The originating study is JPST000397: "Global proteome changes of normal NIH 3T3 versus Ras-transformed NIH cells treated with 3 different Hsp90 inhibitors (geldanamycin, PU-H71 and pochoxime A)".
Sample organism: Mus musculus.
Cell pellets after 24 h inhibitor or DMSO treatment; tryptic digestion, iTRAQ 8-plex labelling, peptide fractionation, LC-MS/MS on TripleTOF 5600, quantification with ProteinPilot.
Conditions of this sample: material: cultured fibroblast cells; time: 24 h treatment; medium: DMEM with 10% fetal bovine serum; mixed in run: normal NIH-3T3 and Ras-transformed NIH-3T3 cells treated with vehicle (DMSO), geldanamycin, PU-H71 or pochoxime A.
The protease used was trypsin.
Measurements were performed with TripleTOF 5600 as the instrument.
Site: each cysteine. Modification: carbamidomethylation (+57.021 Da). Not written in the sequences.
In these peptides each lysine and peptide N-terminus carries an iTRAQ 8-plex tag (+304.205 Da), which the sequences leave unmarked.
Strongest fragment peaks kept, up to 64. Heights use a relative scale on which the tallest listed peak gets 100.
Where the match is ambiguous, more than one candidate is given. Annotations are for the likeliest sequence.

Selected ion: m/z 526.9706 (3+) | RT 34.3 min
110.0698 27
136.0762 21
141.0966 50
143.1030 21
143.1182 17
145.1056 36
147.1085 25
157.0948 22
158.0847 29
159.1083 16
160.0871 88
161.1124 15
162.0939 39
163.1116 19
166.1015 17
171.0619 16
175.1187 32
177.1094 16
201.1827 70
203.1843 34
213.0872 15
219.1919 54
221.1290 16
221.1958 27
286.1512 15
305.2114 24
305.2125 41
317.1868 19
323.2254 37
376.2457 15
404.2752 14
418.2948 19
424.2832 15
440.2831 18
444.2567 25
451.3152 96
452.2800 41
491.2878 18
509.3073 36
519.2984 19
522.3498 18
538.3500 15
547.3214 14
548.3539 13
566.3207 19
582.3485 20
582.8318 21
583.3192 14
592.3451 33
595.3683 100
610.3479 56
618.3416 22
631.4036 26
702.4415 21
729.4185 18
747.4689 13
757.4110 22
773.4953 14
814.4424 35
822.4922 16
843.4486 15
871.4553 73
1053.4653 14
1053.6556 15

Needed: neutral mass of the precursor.
By the relation M = (m/z − 1.00728) × 3, M is 1577.890 Da.

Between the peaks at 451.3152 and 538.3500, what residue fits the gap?
The interval measures 87.0348 and matches serine (S), residue mass 87.0320.

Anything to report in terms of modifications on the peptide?
No.

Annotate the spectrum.
* 305.21 = whole tag
* 424.28 = a1
* 451.32 = y1
* 452.28 = b1
* 491.29 = b2-H2O
* 509.31 = b2
* 538.35 = y2
* 582.35 = a3
* 592.35 = b3-H2O
* 595.37 = y3
* 610.35 = b3
* 729.42 = a4
* 747.47 = y5-H2O
* 757.41 = b4
* 814.44 = b5
* 822.49 = y6
* 871.46 = b6

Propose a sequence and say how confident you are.
FGTFGGLGSK (confidence 99%)

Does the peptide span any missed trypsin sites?
No.

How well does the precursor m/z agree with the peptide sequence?
m/z calculated: 526.9748. Resulting error: -8.1 ppm.

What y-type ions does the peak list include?
y1, y2, y3 and y6.

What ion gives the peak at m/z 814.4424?
mz=814.4424; ion=b5; description=the first 5 residues (FGTFG), charge 1+